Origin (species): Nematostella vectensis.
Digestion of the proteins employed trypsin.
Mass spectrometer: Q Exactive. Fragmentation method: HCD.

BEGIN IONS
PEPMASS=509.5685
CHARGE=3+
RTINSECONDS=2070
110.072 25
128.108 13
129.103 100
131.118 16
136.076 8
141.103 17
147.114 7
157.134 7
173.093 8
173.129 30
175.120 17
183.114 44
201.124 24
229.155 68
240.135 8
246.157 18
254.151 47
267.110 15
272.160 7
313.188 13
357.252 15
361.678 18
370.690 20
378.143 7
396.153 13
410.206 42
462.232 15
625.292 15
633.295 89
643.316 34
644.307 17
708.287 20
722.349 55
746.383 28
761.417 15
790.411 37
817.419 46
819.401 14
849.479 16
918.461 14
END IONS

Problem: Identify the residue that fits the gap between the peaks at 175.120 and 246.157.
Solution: Gap: 71.037 | Match: alanine (A) | Residue mass: 71.037

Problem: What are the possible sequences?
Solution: KM[Oxidation]DSTEPPYSEAR
Match probability: 0.99

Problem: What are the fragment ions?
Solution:
- y6, 722.349
- y7^2, 410.206
- b6, 708.287
- y6^2, 361.678
- y2, 246.157
- y1, 175.120
- y5, 625.292
- y4, 462.232
- y7, 819.401
- imm(Y), 136.076

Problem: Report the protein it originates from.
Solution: Elongation factor 1-alpha (NEMVEDRAFT_v1g247215, A7SSW8), residues 154 to 166 (other genes whose proteins hold it: 1).

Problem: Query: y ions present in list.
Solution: y1, y2, y4, y5, y6 and y7.

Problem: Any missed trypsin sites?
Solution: Yes: after K1 (1 in all).